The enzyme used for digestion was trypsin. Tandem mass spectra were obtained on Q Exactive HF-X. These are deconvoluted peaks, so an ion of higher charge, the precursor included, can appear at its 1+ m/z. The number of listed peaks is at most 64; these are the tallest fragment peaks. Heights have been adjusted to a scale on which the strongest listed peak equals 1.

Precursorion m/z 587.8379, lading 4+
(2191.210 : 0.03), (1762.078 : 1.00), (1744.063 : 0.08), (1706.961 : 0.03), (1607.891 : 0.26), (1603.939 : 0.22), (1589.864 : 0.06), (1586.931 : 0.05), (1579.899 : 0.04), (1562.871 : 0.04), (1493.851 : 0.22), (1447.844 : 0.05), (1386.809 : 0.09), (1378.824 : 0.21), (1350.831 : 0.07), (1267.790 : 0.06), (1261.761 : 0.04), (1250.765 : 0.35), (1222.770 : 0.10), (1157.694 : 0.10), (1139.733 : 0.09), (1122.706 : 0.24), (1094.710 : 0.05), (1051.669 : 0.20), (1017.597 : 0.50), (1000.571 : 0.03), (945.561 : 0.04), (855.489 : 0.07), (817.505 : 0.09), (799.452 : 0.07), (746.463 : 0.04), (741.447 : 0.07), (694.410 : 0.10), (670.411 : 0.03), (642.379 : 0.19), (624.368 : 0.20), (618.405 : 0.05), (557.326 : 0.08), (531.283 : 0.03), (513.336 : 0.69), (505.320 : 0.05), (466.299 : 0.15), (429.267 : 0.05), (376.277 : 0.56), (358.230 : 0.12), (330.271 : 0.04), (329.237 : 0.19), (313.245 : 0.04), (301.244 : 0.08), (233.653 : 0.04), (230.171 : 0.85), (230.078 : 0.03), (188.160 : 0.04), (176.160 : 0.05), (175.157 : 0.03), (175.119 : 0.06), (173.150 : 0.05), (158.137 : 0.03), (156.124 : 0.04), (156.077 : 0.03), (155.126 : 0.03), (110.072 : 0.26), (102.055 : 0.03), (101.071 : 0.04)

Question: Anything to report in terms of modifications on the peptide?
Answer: Yes, the peptide has a TMT 6/10/11-plex tag on the N-terminus, a TMT 6/10/11-plex tag on K5, deamidation on N9 and a TMT 6/10/11-plex tag on K14.

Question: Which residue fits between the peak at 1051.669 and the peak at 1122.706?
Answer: The match is alanine (A): gap 71.037, residue mass 71.037.

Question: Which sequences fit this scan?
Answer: {"[TMT6plex]-VHLDK[TMT6plex]AQQN[Deamidated]NVEHK[TMT6plex]": "high"}

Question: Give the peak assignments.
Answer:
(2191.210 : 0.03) n/a, (1762.078 : 1.00) n/a, (1744.063 : 0.08) n/a, (1706.961 : 0.03) b(11), (1607.891 : 0.26) b(10), (1603.939 : 0.22) n/a, (1589.864 : 0.06) n/a, (1586.931 : 0.05) n/a, (1579.899 : 0.04) a(10), (1562.871 : 0.04) n/a, (1493.851 : 0.22) b(9), (1447.844 : 0.05) n/a, (1386.809 : 0.09) n/a, (1378.824 : 0.21) b(8), (1350.831 : 0.07) a(8), (1267.790 : 0.06) n/a, (1261.761 : 0.04) n/a, (1250.765 : 0.35) b(7), (1222.770 : 0.10) a(7), (1157.694 : 0.10) n/a, (1139.733 : 0.09) n/a, (1122.706 : 0.24) b(6), (1094.710 : 0.05) a(6), (1051.669 : 0.20) b(5), (1017.597 : 0.50) n/a, (1000.571 : 0.03) n/a, (945.561 : 0.04) n/a, (855.489 : 0.07) y(5), (817.505 : 0.09) n/a, (799.452 : 0.07) n/a, (746.463 : 0.04) n/a, (741.447 : 0.07) y(4), (694.410 : 0.10) b(4), (670.411 : 0.03) n/a, (642.379 : 0.19) y(3), (624.368 : 0.20) y(3)-H2O, (618.405 : 0.05) n/a, (557.326 : 0.08) n/a, (531.283 : 0.03) n/a, (513.336 : 0.69) y(2), (505.320 : 0.05) n/a, (466.299 : 0.15) b(2), (429.267 : 0.05) n/a, (376.277 : 0.56) y(1), (358.230 : 0.12) n/a, (330.271 : 0.04) n/a, (329.237 : 0.19) b(1), (313.245 : 0.04) n/a, (301.244 : 0.08) a(1), (233.653 : 0.04) b(2)(2+), (230.171 : 0.85) intact tag, (230.078 : 0.03) internal N[Deamidated]N, (188.160 : 0.04) n/a, (176.160 : 0.05) n/a, (175.157 : 0.03) n/a, (175.119 : 0.06) n/a, (173.150 : 0.05) n/a, (158.137 : 0.03) n/a, (156.124 : 0.04) n/a, (156.077 : 0.03) n/a, (155.126 : 0.03) n/a, (110.072 : 0.26) immonium H, (102.055 : 0.03) immonium E, (101.071 : 0.04) immonium Q

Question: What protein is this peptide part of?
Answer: Small ribosomal subunit protein eS7 (RPS7, P62081), residues 156 to 169.

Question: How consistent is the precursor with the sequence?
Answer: The error is +0.3 ppm, given a calculated m/z of 587.8377.

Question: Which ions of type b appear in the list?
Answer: b1, b2, b4, b5, b6, b7, b8, b9, b10 and b11.

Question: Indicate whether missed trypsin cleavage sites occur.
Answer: Cleavage was missed after K5, for a total of 1.